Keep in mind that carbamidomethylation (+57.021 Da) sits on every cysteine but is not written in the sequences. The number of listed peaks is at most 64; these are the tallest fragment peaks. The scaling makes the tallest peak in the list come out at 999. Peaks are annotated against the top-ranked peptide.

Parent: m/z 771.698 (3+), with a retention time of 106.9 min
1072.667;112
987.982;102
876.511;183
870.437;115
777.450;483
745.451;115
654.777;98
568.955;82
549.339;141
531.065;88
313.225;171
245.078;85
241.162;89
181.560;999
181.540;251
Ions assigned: 549.339 [y5], 777.450 [y7 +DL], 876.511 [y8 +V], 654.777 [b11^2], 313.225 [y3-H2O]
Suggested sequence: KTNLFEDDDDDEVDLFAIAK
Est. probability: 0.60
Alternative assignments: another sequence or form, 0.40

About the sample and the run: The biological material was derived from Mus musculus. The sample was digested using trypsin. Fragmentation by HCD; spectra measured on LTQ Orbitrap Elite.